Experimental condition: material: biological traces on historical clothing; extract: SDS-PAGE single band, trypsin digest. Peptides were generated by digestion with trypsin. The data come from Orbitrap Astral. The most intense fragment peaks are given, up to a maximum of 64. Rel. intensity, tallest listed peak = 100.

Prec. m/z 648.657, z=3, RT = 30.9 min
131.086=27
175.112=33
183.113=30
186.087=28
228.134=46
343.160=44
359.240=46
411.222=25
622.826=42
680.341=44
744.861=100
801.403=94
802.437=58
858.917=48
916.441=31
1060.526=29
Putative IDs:
- LNDLEDALQ(deam)Q(deam)AKEDLAR (0.98)
PTMs: deamidation on Q9 and deamidation on Q10 | Formula: C81H134N22O33 | Share of listed intensity explained: 76% | Order not shown by the fragments: L1-N2, A7-L8, A11-D14, L15-R17
What each peak is:
| m/z | ion |
|---|---|
| 228.134 | b2 |
| 343.160 | b3 |
| 359.240 | y3 |
| 622.826 | y11++ |
| 680.341 | y12++ |
| 744.861 | y13++ |
| 801.403 | y14++ |
| 802.437 | y7 |
| 858.917 | y15++ |
| 1060.526 | y9 |